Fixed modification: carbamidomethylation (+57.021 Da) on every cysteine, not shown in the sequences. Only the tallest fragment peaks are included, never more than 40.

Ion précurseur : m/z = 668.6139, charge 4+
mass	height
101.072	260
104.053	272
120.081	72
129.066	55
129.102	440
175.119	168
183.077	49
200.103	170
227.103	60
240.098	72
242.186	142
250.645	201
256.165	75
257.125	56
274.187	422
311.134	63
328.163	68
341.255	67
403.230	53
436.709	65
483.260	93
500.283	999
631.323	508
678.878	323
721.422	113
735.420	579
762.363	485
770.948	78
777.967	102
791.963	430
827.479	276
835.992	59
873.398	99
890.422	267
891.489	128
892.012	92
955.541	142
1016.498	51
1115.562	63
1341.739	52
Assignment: IKVSNTLESRLDLIAQQMMPEVR, probability 0.99
Monoisotopic mass: 2670.4197 Da; Share of listed intensity explained: 80%; Backbone bonds with an ion: 13 of 22; Protein match: V-type proton ATPase subunit E 1 (ATP6V1E1, P36543); Taxon: Homo sapiens; Measured neutral mass: 2670.426 Da; Order taken from the database: I1-K2, S4-D12
Labelled peaks: 101.072 (imm. Q), 104.053 (imm. M), 175.119 (y(1)), 200.103 (int. AQ), 227.103 (int. PE), 242.186 (b(2)), 250.645 (y(4)²⁺), 257.125 (int. QQ), 274.187 (y(2)), 328.163 (int. AQQ), 341.255 (b(3)), 403.230 (y(3)), 436.709 (y(7)-H2O²⁺), 483.260 (y(4)-NH3), 500.283 (y(4)), 631.323 (y(5)), 678.878 (b(12)²⁺), 735.420 (b(13)²⁺), 762.363 (y(6)), 791.963 (b(14)²⁺), 827.479 (b(15)²⁺), 873.398 (y(7)-NH3), 890.422 (y(7)), 955.541 (b(17)²⁺)

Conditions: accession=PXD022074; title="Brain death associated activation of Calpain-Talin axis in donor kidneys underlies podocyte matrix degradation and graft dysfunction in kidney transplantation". The material is from Homo sapiens. Digestion enzyme: trypsin. MS/MS acquired on Q Exactive HF.